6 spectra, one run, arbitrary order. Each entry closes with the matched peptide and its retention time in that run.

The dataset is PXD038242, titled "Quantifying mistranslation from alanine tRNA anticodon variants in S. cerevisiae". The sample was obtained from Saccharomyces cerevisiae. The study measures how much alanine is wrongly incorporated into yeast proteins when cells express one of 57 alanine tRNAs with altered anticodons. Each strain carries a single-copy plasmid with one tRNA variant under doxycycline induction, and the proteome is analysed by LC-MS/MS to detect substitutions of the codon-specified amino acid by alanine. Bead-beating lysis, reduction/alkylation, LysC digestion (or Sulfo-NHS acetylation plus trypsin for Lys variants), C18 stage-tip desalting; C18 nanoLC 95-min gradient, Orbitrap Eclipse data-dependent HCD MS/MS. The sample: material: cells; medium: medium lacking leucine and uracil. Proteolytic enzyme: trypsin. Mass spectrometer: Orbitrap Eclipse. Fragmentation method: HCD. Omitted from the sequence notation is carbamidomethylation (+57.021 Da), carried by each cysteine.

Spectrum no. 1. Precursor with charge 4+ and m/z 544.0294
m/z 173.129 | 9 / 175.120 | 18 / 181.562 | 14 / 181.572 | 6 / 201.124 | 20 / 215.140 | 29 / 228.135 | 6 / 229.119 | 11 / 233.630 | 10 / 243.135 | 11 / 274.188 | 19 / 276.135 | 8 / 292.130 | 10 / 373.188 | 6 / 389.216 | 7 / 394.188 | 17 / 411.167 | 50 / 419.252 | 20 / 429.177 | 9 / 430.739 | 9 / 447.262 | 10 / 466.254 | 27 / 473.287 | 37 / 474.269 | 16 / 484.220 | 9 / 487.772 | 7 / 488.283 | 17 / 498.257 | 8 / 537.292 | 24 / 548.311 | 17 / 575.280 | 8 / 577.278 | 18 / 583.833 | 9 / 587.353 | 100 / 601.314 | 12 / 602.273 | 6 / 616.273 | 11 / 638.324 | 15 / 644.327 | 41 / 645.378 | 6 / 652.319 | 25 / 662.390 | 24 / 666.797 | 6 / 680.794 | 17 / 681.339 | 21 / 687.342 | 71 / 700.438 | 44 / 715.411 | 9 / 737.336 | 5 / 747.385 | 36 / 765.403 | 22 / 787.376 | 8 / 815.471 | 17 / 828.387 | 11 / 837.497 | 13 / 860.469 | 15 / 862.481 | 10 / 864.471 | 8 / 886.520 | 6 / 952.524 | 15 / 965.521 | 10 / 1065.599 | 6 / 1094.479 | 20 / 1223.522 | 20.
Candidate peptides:
* LEENRDSYTLDHIIK[+42.0106]ER, secure, 99%
Interpreted peaks:
m/z 173.129 | 9 (unassigned) / 175.120 | 18 (y1) / 181.562 | 14 (unassigned) / 181.572 | 6 (unassigned) / 201.124 | 20 (unassigned) / 215.140 | 29 (a2) / 228.135 | 6 (unassigned) / 229.119 | 11 (unassigned) / 233.630 | 10 (unassigned) / 243.135 | 11 (b2) / 274.188 | 19 (unassigned) / 276.135 | 8 (unassigned) / 292.130 | 10 (unassigned) / 373.188 | 6 (unassigned) / 389.216 | 7 (unassigned) / 394.188 | 17 (unassigned) / 411.167 | 50 (unassigned) / 419.252 | 20 (y6++) / 429.177 | 9 (unassigned) / 430.739 | 9 (unassigned) / 447.262 | 10 (unassigned) / 466.254 | 27 (unassigned) / 473.287 | 37 (unassigned) / 474.269 | 16 (y3) / 484.220 | 9 (unassigned) / 487.772 | 7 (unassigned) / 488.283 | 17 (unassigned) / 498.257 | 8 (unassigned) / 537.292 | 24 (unassigned) / 548.311 | 17 (unassigned) / 575.280 | 8 (unassigned) / 577.278 | 18 (unassigned) / 583.833 | 9 (y9++) / 587.353 | 100 (y4) / 601.314 | 12 (y14+++) / 602.273 | 6 (unassigned) / 616.273 | 11 (unassigned) / 638.324 | 15 (unassigned) / 644.327 | 41 (y15+++) / 645.378 | 6 (unassigned) / 652.319 | 25 (unassigned) / 662.390 | 24 (unassigned) / 666.797 | 6 (unassigned) / 680.794 | 17 (unassigned) / 681.339 | 21 (unassigned) / 687.342 | 71 (y16+++) / 700.438 | 44 (y5) / 715.411 | 9 (unassigned) / 737.336 | 5 (b12++) / 747.385 | 36 (unassigned) / 765.403 | 22 (unassigned) / 787.376 | 8 (unassigned) / 815.471 | 17 (unassigned) / 828.387 | 11 (unassigned) / 837.497 | 13 (y6) / 860.469 | 15 (unassigned) / 862.481 | 10 (unassigned) / 864.471 | 8 (unassigned) / 886.520 | 6 (unassigned) / 952.524 | 15 (y7) / 965.521 | 10 (unassigned) / 1065.599 | 6 (y8) / 1094.479 | 20 (unassigned) / 1223.522 | 20 (unassigned).
RT (min): 48.5

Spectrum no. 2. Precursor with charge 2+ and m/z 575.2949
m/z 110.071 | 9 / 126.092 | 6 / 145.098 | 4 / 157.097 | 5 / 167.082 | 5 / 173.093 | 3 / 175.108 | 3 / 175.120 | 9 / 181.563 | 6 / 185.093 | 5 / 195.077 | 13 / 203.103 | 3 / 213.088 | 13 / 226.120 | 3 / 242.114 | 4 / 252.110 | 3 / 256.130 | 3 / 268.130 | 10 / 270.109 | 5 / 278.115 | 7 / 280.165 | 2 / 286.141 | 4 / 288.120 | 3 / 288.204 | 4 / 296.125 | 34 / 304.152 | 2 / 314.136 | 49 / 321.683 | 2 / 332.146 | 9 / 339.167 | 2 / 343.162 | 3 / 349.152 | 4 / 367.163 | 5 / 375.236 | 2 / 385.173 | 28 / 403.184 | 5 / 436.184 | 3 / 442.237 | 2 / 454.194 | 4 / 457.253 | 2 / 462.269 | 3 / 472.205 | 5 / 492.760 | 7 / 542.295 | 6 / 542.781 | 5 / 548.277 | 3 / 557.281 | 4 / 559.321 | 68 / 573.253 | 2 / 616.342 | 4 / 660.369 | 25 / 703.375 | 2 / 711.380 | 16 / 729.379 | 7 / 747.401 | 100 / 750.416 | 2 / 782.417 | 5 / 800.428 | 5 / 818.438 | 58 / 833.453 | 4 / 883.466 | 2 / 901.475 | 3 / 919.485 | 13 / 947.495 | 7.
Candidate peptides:
* [+42.0106]-STTASTPSSLR, secure, 99%
Interpreted peaks:
m/z 110.071 | 9 (unassigned) / 126.092 | 6 (unassigned) / 145.098 | 4 (int TA-CO) / 157.097 | 5 (int PS-CO) / 167.082 | 5 (int PS-H2O) / 173.093 | 3 (int TA) / 175.108 | 3 (unassigned) / 175.120 | 9 (y1) / 181.563 | 6 (unassigned) / 185.093 | 5 (int PS) / 195.077 | 13 (unassigned) / 203.103 | 3 (a2) / 213.088 | 13 (b2-H2O) / 226.120 | 3 (unassigned) / 242.114 | 4 (unassigned) / 252.110 | 3 (unassigned) / 256.130 | 3 (unassigned) / 268.130 | 10 (int STP-H2O) / 270.109 | 5 (unassigned) / 278.115 | 7 (unassigned) / 280.165 | 2 (y5++) / 286.141 | 4 (int STP) / 288.120 | 3 (unassigned) / 288.204 | 4 (y2) / 296.125 | 34 (unassigned) / 304.152 | 2 (a3) / 314.136 | 49 (b3-H2O) / 321.683 | 2 (y6-H2O++) / 332.146 | 9 (b3) / 339.167 | 2 (unassigned) / 343.162 | 3 (unassigned) / 349.152 | 4 (unassigned) / 367.163 | 5 (unassigned) / 375.236 | 2 (y3) / 385.173 | 28 (b4-H2O) / 403.184 | 5 (b4) / 436.184 | 3 (unassigned) / 442.237 | 2 (unassigned) / 454.194 | 4 (unassigned) / 457.253 | 2 (unassigned) / 462.269 | 3 (y4) / 472.205 | 5 (b5-H2O) / 492.760 | 7 (unassigned) / 542.295 | 6 (y5-NH3) / 542.781 | 5 (unassigned) / 548.277 | 3 (unassigned) / 557.281 | 4 (unassigned) / 559.321 | 68 (y5) / 573.253 | 2 (b6-H2O) / 616.342 | 4 (unassigned) / 660.369 | 25 (y6) / 703.375 | 2 (unassigned) / 711.380 | 16 (unassigned) / 729.379 | 7 (unassigned) / 747.401 | 100 (y7) / 750.416 | 2 (unassigned) / 782.417 | 5 (unassigned) / 800.428 | 5 (y8-H2O) / 818.438 | 58 (y8) / 833.453 | 4 (unassigned) / 883.466 | 2 (unassigned) / 901.475 | 3 (y9-H2O) / 919.485 | 13 (y9) / 947.495 | 7 (unassigned).
RT (min): 26.4

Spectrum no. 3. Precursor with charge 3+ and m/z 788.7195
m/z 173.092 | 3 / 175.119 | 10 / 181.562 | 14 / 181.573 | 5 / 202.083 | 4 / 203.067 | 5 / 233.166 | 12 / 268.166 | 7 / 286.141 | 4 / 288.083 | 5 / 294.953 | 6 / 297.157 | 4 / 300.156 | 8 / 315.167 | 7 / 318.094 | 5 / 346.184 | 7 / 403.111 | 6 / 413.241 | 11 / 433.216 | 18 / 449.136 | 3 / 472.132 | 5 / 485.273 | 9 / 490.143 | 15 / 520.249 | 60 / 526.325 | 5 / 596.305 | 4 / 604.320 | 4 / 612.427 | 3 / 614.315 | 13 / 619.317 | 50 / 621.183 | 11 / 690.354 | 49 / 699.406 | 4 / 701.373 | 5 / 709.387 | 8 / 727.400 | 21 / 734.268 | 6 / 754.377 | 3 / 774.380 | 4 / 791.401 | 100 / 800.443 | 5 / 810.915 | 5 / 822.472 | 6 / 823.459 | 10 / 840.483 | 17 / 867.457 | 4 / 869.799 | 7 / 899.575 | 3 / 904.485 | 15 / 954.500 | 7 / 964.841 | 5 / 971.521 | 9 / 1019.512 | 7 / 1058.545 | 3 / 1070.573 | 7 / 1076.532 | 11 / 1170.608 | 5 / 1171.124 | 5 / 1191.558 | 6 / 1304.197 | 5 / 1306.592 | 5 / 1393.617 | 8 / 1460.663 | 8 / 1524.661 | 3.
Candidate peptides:
* NSIK[+42.0106]ELLMSDDGDITAVSSGNR, secure, 99%
Interpreted peaks:
m/z 173.092 | 3 (int TA) / 175.119 | 10 (y1) / 181.562 | 14 (unassigned) / 181.573 | 5 (unassigned) / 202.083 | 4 (b2) / 203.067 | 5 (int SD) / 233.166 | 12 (unassigned) / 268.166 | 7 (unassigned) / 286.141 | 4 (int GDI) / 288.083 | 5 (int DDG) / 294.953 | 6 (unassigned) / 297.157 | 4 (b3-H2O) / 300.156 | 8 (int K[+42.0106]E) / 315.167 | 7 (b3) / 318.094 | 5 (int SDD) / 346.184 | 7 (y3) / 403.111 | 6 (int DDGD) / 413.241 | 11 (int IK[+42.0106]E) / 433.216 | 18 (y4) / 449.136 | 3 (int MSDD) / 472.132 | 5 (unassigned) / 485.273 | 9 (b4) / 490.143 | 15 (unassigned) / 520.249 | 60 (y5) / 526.325 | 5 (int IK[+42.0106]EL) / 596.305 | 4 (b5-H2O) / 604.320 | 4 (unassigned) / 612.427 | 3 (unassigned) / 614.315 | 13 (b5) / 619.317 | 50 (y6) / 621.183 | 11 (unassigned) / 690.354 | 49 (y7) / 699.406 | 4 (a6) / 701.373 | 5 (unassigned) / 709.387 | 8 (b6-H2O) / 727.400 | 21 (b6) / 734.268 | 6 (unassigned) / 754.377 | 3 (unassigned) / 774.380 | 4 (y8-NH3) / 791.401 | 100 (y8) / 800.443 | 5 (unassigned) / 810.915 | 5 (unassigned) / 822.472 | 6 (b7-H2O) / 823.459 | 10 (b7-NH3) / 840.483 | 17 (b7) / 867.457 | 4 (unassigned) / 869.799 | 7 (unassigned) / 899.575 | 3 (unassigned) / 904.485 | 15 (y9) / 954.500 | 7 (b8-NH3) / 964.841 | 5 (unassigned) / 971.521 | 9 (b8) / 1019.512 | 7 (y10) / 1058.545 | 3 (unassigned) / 1070.573 | 7 (unassigned) / 1076.532 | 11 (y11) / 1170.608 | 5 (unassigned) / 1171.124 | 5 (unassigned) / 1191.558 | 6 (y12) / 1304.197 | 5 (unassigned) / 1306.592 | 5 (y13) / 1393.617 | 8 (y14) / 1460.663 | 8 (b13) / 1524.661 | 3 (y15).
RT (min): 78.6

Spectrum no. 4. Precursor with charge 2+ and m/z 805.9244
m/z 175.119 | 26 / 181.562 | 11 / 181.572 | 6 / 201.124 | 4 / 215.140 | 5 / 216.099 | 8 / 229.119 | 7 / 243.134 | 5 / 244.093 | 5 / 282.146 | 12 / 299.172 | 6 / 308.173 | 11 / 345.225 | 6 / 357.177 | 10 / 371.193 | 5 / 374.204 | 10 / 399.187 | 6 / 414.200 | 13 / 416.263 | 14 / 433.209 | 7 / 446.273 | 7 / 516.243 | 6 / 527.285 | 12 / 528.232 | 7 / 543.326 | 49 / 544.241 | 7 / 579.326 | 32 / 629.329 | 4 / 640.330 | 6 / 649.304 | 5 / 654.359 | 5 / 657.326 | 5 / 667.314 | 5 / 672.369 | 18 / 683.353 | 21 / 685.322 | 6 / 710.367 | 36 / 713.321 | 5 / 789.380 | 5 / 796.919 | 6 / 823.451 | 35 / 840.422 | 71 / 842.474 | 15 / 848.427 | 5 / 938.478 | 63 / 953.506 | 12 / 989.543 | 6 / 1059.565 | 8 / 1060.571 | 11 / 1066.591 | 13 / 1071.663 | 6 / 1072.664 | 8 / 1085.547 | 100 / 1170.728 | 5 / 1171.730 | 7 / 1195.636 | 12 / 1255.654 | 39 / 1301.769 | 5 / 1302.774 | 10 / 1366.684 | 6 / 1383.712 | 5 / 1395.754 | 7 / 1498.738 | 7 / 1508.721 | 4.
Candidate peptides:
* QSSIELIPNLPEDR, secure, 99%
Interpreted peaks:
m/z 175.119 | 26 (y1) / 181.562 | 11 (unassigned) / 181.572 | 6 (unassigned) / 201.124 | 4 (unassigned) / 215.140 | 5 (unassigned) / 216.099 | 8 (b2) / 229.119 | 7 (unassigned) / 243.134 | 5 (unassigned) / 244.093 | 5 (unassigned) / 282.146 | 12 (unassigned) / 299.172 | 6 (unassigned) / 308.173 | 11 (unassigned) / 345.225 | 6 (unassigned) / 357.177 | 10 (unassigned) / 371.193 | 5 (unassigned) / 374.204 | 10 (unassigned) / 399.187 | 6 (b4-NH3) / 414.200 | 13 (unassigned) / 416.263 | 14 (unassigned) / 433.209 | 7 (unassigned) / 446.273 | 7 (unassigned) / 516.243 | 6 (y4) / 527.285 | 12 (unassigned) / 528.232 | 7 (b5-NH3) / 543.326 | 49 (unassigned) / 544.241 | 7 (unassigned) / 579.326 | 32 (unassigned) / 629.329 | 4 (y5) / 640.330 | 6 (b6-H2O) / 649.304 | 5 (unassigned) / 654.359 | 5 (unassigned) / 657.326 | 5 (unassigned) / 667.314 | 5 (unassigned) / 672.369 | 18 (unassigned) / 683.353 | 21 (unassigned) / 685.322 | 6 (unassigned) / 710.367 | 36 (unassigned) / 713.321 | 5 (unassigned) / 789.380 | 5 (unassigned) / 796.919 | 6 (parent-H2O++) / 823.451 | 35 (unassigned) / 840.422 | 71 (y7) / 842.474 | 15 (unassigned) / 848.427 | 5 (unassigned) / 938.478 | 63 (unassigned) / 953.506 | 12 (y8) / 989.543 | 6 (unassigned) / 1059.565 | 8 (unassigned) / 1060.571 | 11 (unassigned) / 1066.591 | 13 (y9) / 1071.663 | 6 (unassigned) / 1072.664 | 8 (unassigned) / 1085.547 | 100 (unassigned) / 1170.728 | 5 (unassigned) / 1171.730 | 7 (unassigned) / 1195.636 | 12 (y10) / 1255.654 | 39 (unassigned) / 1301.769 | 5 (unassigned) / 1302.774 | 10 (unassigned) / 1366.684 | 6 (unassigned) / 1383.712 | 5 (unassigned) / 1395.754 | 7 (y12) / 1498.738 | 7 (unassigned) / 1508.721 | 4 (unassigned).
RT (min): 65.4

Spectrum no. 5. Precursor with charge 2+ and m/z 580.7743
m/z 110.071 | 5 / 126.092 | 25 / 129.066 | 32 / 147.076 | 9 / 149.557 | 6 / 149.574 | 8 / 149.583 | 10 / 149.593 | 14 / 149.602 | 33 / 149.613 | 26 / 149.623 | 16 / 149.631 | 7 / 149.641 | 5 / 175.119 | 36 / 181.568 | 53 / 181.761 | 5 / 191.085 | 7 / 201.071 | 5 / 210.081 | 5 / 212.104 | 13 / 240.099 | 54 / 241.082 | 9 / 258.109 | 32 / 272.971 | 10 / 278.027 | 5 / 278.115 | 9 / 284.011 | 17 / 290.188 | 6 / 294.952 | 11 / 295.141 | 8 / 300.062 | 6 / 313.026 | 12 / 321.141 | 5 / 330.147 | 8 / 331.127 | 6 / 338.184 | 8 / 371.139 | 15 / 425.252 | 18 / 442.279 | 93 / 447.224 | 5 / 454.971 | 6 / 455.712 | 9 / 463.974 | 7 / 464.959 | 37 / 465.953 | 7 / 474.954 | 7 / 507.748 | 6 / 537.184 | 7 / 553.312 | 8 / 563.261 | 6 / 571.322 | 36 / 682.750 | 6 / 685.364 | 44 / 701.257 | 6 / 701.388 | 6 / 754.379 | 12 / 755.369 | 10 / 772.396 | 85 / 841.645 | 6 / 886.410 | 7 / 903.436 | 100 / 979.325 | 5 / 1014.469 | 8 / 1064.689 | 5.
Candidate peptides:
* EQMSNEPK[+42.0106]R, secure, 99%
Interpreted peaks:
m/z 110.071 | 5 (unassigned) / 126.092 | 25 (Imm-K(ac)-NH3) / 129.066 | 32 (unassigned) / 147.076 | 9 (unassigned) / 149.557 | 6 (unassigned) / 149.574 | 8 (unassigned) / 149.583 | 10 (unassigned) / 149.593 | 14 (unassigned) / 149.602 | 33 (unassigned) / 149.613 | 26 (unassigned) / 149.623 | 16 (unassigned) / 149.631 | 7 (unassigned) / 149.641 | 5 (unassigned) / 175.119 | 36 (y1) / 181.568 | 53 (unassigned) / 181.761 | 5 (unassigned) / 191.085 | 7 (unassigned) / 201.071 | 5 (unassigned) / 210.081 | 5 (unassigned) / 212.104 | 13 (unassigned) / 240.099 | 54 (b2-H2O) / 241.082 | 9 (b2-NH3) / 258.109 | 32 (b2) / 272.971 | 10 (unassigned) / 278.027 | 5 (unassigned) / 278.115 | 9 (unassigned) / 284.011 | 17 (unassigned) / 290.188 | 6 (unassigned) / 294.952 | 11 (unassigned) / 295.141 | 8 (unassigned) / 300.062 | 6 (unassigned) / 313.026 | 12 (unassigned) / 321.141 | 5 (unassigned) / 330.147 | 8 (unassigned) / 331.127 | 6 (int SNE) / 338.184 | 8 (unassigned) / 371.139 | 15 (b3-H2O) / 425.252 | 18 (y3-NH3) / 442.279 | 93 (y3) / 447.224 | 5 (unassigned) / 454.971 | 6 (unassigned) / 455.712 | 9 (unassigned) / 463.974 | 7 (unassigned) / 464.959 | 37 (unassigned) / 465.953 | 7 (unassigned) / 474.954 | 7 (unassigned) / 507.748 | 6 (unassigned) / 537.184 | 7 (unassigned) / 553.312 | 8 (y4-H2O) / 563.261 | 6 (unassigned) / 571.322 | 36 (y4) / 682.750 | 6 (unassigned) / 685.364 | 44 (y5) / 701.257 | 6 (b6-H2O) / 701.388 | 6 (unassigned) / 754.379 | 12 (unassigned) / 755.369 | 10 (y6-NH3) / 772.396 | 85 (y6) / 841.645 | 6 (unassigned) / 886.410 | 7 (y7-NH3) / 903.436 | 100 (y7) / 979.325 | 5 (unassigned) / 1014.469 | 8 (y8-NH3) / 1064.689 | 5 (unassigned).
RT (min): 12.0

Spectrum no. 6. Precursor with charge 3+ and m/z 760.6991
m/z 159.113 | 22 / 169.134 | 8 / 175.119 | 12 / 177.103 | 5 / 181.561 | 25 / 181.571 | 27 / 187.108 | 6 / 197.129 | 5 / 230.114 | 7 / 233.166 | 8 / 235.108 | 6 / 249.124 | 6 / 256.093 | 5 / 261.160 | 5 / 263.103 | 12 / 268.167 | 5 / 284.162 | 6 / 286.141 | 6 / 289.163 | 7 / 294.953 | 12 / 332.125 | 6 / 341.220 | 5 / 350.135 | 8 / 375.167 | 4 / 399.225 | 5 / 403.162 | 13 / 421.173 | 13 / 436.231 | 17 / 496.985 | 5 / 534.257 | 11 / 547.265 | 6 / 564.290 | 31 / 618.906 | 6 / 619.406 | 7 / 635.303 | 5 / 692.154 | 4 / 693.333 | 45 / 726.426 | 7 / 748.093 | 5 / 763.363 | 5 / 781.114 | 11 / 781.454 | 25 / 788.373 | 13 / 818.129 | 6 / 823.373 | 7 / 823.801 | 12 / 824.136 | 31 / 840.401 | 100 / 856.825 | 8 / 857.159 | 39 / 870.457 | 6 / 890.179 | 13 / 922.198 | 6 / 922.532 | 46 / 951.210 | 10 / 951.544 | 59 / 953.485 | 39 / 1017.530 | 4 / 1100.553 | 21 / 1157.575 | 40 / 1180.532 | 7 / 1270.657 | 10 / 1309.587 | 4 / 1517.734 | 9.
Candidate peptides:
* FDSAITQSCLGFLFEQFNR, secure, 99%
Interpreted peaks:
m/z 159.113 | 22 (unassigned) / 169.134 | 8 (unassigned) / 175.119 | 12 (y1) / 177.103 | 5 (unassigned) / 181.561 | 25 (unassigned) / 181.571 | 27 (unassigned) / 187.108 | 6 (unassigned) / 197.129 | 5 (unassigned) / 230.114 | 7 (int TQ) / 233.166 | 8 (int FL-CO) / 235.108 | 6 (a2) / 249.124 | 6 (unassigned) / 256.093 | 5 (unassigned) / 261.160 | 5 (int FL) / 263.103 | 12 (b2) / 268.167 | 5 (unassigned) / 284.162 | 6 (unassigned) / 286.141 | 6 (unassigned) / 289.163 | 7 (y2) / 294.953 | 12 (unassigned) / 332.125 | 6 (b3-H2O) / 341.220 | 5 (unassigned) / 350.135 | 8 (b3) / 375.167 | 4 (unassigned) / 399.225 | 5 (unassigned) / 403.162 | 13 (b4-H2O) / 421.173 | 13 (b4) / 436.231 | 17 (y3) / 496.985 | 5 (unassigned) / 534.257 | 11 (b5) / 547.265 | 6 (y4-NH3) / 564.290 | 31 (y4) / 618.906 | 6 (unassigned) / 619.406 | 7 (unassigned) / 635.303 | 5 (b6) / 692.154 | 4 (unassigned) / 693.333 | 45 (y5) / 726.426 | 7 (unassigned) / 748.093 | 5 (unassigned) / 763.363 | 5 (b7) / 781.114 | 11 (unassigned) / 781.454 | 25 (unassigned) / 788.373 | 13 (unassigned) / 818.129 | 6 (unassigned) / 823.373 | 7 (y6-NH3) / 823.801 | 12 (unassigned) / 824.136 | 31 (unassigned) / 840.401 | 100 (y6) / 856.825 | 8 (unassigned) / 857.159 | 39 (unassigned) / 870.457 | 6 (unassigned) / 890.179 | 13 (unassigned) / 922.198 | 6 (unassigned) / 922.532 | 46 (unassigned) / 951.210 | 10 (unassigned) / 951.544 | 59 (unassigned) / 953.485 | 39 (y7) / 1017.530 | 4 (unassigned) / 1100.553 | 21 (y8) / 1157.575 | 40 (y9) / 1180.532 | 7 (b11) / 1270.657 | 10 (y10) / 1309.587 | 4 (b12-H2O) / 1517.734 | 9 (y12).
RT (min): 97.7